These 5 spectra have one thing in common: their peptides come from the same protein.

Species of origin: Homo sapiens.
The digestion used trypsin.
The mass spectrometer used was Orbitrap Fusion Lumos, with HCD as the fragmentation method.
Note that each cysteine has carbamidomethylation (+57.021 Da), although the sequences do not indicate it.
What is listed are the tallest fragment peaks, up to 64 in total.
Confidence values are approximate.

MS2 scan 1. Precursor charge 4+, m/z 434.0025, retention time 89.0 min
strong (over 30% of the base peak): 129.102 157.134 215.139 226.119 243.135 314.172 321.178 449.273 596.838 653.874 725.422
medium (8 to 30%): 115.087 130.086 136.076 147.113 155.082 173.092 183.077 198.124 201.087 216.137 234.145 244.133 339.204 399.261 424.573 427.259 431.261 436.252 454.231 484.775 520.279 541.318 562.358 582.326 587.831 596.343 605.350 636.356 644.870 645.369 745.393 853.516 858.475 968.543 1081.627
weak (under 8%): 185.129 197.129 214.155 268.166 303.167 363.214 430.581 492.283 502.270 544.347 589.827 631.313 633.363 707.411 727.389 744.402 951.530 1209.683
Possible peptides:
  IEAIPQIDKYLKSSK (0.99)
Ions assigned:
y1 147.113
y2 234.145
y3 321.178
y4 449.273
y5 562.358
y6 725.422
y6^2+ 363.214
y7 853.516
y8 968.543
y8^2+ 484.775
y9 1081.627
y9^2+ 541.318
y10 1209.683
y10^2+ 605.350
y11^2+ 653.874
y11^3+ 436.252
b2 243.135
b3 314.172
b4 427.259
y1-H2O 129.102
y1-NH3 130.086
y2-H2O 216.137
y3-H2O 303.167
y4-H2O 431.261
y5-H2O 544.347
y6-H2O 707.411
y10-H2O^2+ 596.343
y10-NH3^2+ 596.838
y11-H2O^2+ 644.870
a2 215.139
a4 399.261
int. AI-CO 157.134
int. EA-CO 173.092
int. EA-H2O 183.077
int. AI 185.129
int. PQ-CO 198.124
int. EA 201.087
int. PQ 226.119
int. IPQ 339.204
int. PQID 454.231
int. YLKS 492.283
int. IDKY 520.279
int. PQIDK 582.326
int. PQIDKY 745.393
immonium Y 136.076
y11-H2O^2+ iso1 645.369

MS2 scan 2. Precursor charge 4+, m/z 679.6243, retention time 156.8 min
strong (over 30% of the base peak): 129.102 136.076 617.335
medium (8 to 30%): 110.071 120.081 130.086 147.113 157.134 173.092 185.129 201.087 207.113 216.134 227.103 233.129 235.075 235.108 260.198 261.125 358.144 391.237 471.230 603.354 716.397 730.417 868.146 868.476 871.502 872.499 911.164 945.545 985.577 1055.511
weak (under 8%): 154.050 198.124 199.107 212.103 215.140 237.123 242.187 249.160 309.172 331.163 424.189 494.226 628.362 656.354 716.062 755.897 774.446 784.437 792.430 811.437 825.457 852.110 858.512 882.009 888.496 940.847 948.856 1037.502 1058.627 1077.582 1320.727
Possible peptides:
  IAYSKDFETLKVDFLSKLPEMLK (0.99)
Ions assigned:
y1 147.113
y2 260.198
y3 391.237
y5 617.335
y5^2+ 309.172
y6 730.417
y7 858.512
y8 945.545
y9 1058.627
y10^2+ 603.354
y11 1320.727
y13^2+ 774.446
b2 185.129
b9 1055.511
b13^2+ 755.897
y1-H2O 129.102
y1-NH3 130.086
y2-H2O 242.187
y15-H2O^2+ 872.499
b6-NH3^2+ 331.163
b9-H2O 1037.502
a2 157.134
int. SK-H2O 198.124
int. PE-CO 199.107
int. AY-CO 207.113
int. TL 215.140
int. SK 216.134
int. PE 227.103
int. AY 235.108
int. PEM 358.144
int. LPEM 471.230
int. YSKD 494.226
immonium F 120.081
immonium Y 136.076

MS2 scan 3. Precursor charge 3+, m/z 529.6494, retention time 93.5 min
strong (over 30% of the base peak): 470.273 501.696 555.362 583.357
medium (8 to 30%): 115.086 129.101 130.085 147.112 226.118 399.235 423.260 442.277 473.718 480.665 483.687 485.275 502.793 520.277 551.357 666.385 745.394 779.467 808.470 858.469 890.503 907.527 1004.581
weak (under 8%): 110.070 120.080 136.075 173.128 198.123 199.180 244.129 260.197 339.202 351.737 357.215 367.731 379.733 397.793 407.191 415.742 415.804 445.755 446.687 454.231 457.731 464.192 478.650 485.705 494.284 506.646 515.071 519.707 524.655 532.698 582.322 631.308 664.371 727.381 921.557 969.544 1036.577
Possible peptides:
  RIEAIPQIDKYLK (0.99)
Ions assigned:
y1 147.112
y2 260.197
y3 423.260
y4 551.357
y5 666.385
y6 779.467
y7 907.527
y8 1004.581
y8^2+ 502.793
b3 399.235
b4 470.273
b5 583.357
b7 808.470
b8 921.557
b9 1036.577
b11^2+ 664.371
y1-H2O 129.101
y1-NH3 130.085
y7-NH3 890.503
y7-NH3^2+ 445.755
y8-NH3^2+ 494.284
a4 442.277
a5 555.362
int. PQ-CO 198.123
int. PQ 226.118
int. DK 244.129
int. IPQ 339.202
int. IDK 357.215
int. DKY 407.191
int. PQID 454.231
int. QIDK 485.275
int. IDKY 520.277
int. PQIDK 582.322
int. PQIDKY 745.394
immonium Y 136.075

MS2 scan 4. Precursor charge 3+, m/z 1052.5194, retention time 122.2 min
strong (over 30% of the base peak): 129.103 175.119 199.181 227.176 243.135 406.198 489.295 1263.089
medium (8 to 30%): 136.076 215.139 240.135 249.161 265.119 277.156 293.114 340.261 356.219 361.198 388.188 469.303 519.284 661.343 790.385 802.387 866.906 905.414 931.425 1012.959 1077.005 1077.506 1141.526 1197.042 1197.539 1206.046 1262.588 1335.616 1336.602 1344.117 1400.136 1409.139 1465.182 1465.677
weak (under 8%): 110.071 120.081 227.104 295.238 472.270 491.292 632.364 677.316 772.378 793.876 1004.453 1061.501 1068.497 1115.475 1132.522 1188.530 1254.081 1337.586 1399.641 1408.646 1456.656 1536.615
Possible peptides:
  LLLEYLEEKYEEHLYERDEGDKWR (0.99)
Ions assigned:
y1 175.119
y2 361.198
y3 489.295
y5 661.343
y6 790.385
y7 905.414
y8 1061.501
y10^2+ 677.316
y12^2+ 802.387
y13^2+ 866.906
y14^2+ 931.425
y15^2+ 1012.959
y16^2+ 1077.005
y17^2+ 1141.526
y18^2+ 1206.046
y19^2+ 1262.588
y20^2+ 1344.117
y21^2+ 1408.646
y22^2+ 1465.182
b2 227.176
b3 340.261
b4 469.303
b5 632.364
y3-NH3 472.270
y6-H2O 772.378
y10-H2O 1335.616
y10-NH3 1336.602
y12-NH3^2+ 793.876
y15-NH3^2+ 1004.453
y16-NH3^2+ 1068.497
y17-H2O^2+ 1132.522
y18-H2O^2+ 1197.042
y18-NH3^2+ 1197.539
y19-NH3^2+ 1254.081
y21-H2O^2+ 1399.641
y21-NH3^2+ 1400.136
y22-NH3^2+ 1456.656
a2 199.181
int. LE-CO 215.139
int. LE 243.135
int. YL-CO 249.161
int. EY-CO 265.119
int. YL 277.156
int. EY 293.114
int. LLE 356.219
int. LEY-H2O 388.188
int. LEY 406.198
int. LLEY 519.284
immonium H 110.071
immonium Y 136.076
y16^2+ iso1 1077.506
y19^2+ iso1 1263.089
y21^2+ iso1 1409.139
y22^2+ iso1 1465.677

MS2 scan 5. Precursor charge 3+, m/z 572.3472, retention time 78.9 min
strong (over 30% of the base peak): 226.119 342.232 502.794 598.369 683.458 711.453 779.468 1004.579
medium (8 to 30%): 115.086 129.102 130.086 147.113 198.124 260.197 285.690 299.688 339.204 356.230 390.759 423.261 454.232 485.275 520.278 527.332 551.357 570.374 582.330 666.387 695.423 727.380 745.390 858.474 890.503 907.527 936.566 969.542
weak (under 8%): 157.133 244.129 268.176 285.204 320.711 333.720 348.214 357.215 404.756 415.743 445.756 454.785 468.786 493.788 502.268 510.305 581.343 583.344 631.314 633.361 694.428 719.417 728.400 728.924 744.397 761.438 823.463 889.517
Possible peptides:
  KRIEAIPQIDKYLK (0.99)
Ions assigned:
y1 147.113
y2 260.197
y3 423.261
y4 551.357
y5 666.387
y6 779.468
y7 907.527
y8 1004.579
y8^2+ 502.794
b2 285.204
b4 527.332
b5 598.369
b5^2+ 299.688
b6 711.453
b6^2+ 356.230
b7^2+ 404.756
b8 936.566
b8^2+ 468.786
y1-H2O 129.102
y1-NH3 130.086
y7-H2O 889.517
y7-NH3 890.503
y7-NH3^2+ 445.756
y8-H2O^2+ 493.788
b2-NH3 268.176
b4-NH3 510.305
b5-NH3 581.343
b6-NH3 694.428
b12-H2O^2+ 719.417
a5 570.374
a6 683.458
int. PQ-CO 198.124
int. PQ 226.119
int. DK 244.129
int. IPQ 339.204
int. IDK 357.215
int. PQID 454.232
int. QIDK 485.275
int. IDKY 520.278
int. PQIDK 582.330
int. PQIDKY 745.390

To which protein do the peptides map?
Glutathione S-transferase class-mu 26 kDa isozyme (P08515, Schistosoma japonicum).

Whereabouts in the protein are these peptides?
LLLEYLEEKYEEHLYERDEGDKWR (19-42), IAYSKDFETLKVDFLSKLPEMLK (109-131), KRIEAIPQIDKYLK (181-194), RIEAIPQIDKYLK (182-194), IEAIPQIDKYLKSSK (183-197).

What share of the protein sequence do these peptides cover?
64/218 residues (29%).